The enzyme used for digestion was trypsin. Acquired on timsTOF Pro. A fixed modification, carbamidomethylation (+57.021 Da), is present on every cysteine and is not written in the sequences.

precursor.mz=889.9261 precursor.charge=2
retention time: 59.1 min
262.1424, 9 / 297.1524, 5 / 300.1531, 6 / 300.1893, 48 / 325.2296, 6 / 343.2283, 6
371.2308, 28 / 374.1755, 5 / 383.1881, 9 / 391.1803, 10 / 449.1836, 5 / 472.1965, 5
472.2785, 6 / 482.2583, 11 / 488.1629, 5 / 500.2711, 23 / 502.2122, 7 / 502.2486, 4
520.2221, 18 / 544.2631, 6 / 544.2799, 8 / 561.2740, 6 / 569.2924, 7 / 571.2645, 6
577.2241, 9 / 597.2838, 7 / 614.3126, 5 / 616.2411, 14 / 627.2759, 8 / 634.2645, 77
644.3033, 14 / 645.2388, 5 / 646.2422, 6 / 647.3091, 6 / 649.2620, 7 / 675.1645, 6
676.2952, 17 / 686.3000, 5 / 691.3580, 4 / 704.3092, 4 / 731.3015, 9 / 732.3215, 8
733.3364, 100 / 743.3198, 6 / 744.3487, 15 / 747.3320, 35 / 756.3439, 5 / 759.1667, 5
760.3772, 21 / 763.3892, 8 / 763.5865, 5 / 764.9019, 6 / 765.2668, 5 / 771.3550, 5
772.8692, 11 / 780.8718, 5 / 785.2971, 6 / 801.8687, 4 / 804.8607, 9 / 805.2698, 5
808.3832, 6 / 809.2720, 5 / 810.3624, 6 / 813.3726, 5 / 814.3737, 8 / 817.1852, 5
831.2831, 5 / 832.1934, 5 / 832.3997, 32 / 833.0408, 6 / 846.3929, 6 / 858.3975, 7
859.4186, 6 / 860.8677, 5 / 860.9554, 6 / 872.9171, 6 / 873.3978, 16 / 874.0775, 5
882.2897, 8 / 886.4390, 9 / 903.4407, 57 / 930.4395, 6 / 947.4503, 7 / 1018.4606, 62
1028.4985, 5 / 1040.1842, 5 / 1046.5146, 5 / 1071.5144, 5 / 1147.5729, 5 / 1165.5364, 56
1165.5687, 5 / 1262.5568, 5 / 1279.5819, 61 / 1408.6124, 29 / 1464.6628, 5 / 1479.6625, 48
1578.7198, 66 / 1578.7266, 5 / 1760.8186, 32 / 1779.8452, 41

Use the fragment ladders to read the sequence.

Given a precursor m/z of 889.9261 and a charge of 2+, the neutral mass equals 1777.838 Da.

y ladder (C-terminus first), start = water + proton (19.018):
y2 262.1424: +243.1246 = a gap that fits D + K, or R + S (order open)
y3 391.1803: +129.0379 = E
y4 520.2221: +129.0418 = E
y5 634.2645: +114.0424 = N
y6 733.3364: +99.0719 = V
y7 832.3997: +99.0633 = V
y8 903.4407: +71.0410 = A
y9 1018.4606: +115.0199 = D
y10 1165.5364: +147.0758 = F
y11 1279.5819: +114.0455 = N
y12 1408.6124: +129.0305 = E
y13 1479.6625: +71.0501 = A
y14 1578.7266: +99.0641 = V
The gap from the last y ion to the whole peptide (MH+) is 200.12, which corresponds to a gap that fits L/I + S, or T + V (order open)

b ladder, read from the N-terminal end, beginning with a proton (1.007):
b(n) 300.1893: +299.1820 = a gap that fits L/I + W (order open)
b(n) 371.2308: +71.0415 = A
b(n) 500.2711: +129.0403 = E
b(n) 614.3126: +114.0415 = N
b(n) 947.4503: +333.1377 = a gap that fits F + W (order open)
b(n) 1046.5146: +99.0643 = V

Reading, N- to C-terminus: <200.12>VAENFDAVVNEE<243.1246> (unresolved stretches are given as masses).

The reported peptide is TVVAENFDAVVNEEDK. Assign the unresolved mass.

TV weighs 200.116, for the gap of 200.12.
DK weighs 243.122, for the gap of 243.1246.
Peptide mass: 1777.837 Da (calculated).

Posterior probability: 99%
Fragment assignments:
733.3364  y6
634.2645  y5
1018.4606  y9
1279.5819  y11
903.4407  y8
1165.5364  y10
300.1893  b3
1479.6625  y13
832.3997  y7
1408.6124  y12
371.2308  b4
500.2711  b5
520.2221  y4
744.3487  b7-NH3
482.2583  b5-H2O
391.1803  y3
262.1424  y2
858.3975  b8-H2O
502.2122  y4-H2O
947.4503  b9
597.2838  b6-NH3
300.1531  int. VAE
472.2785  a5
1262.5568  y11-NH3
614.3126  b6
1028.4985  b10-H2O
1578.7266  y14
1046.5146  b10
488.1629  int. NEED
780.8718  y14-H2O 2+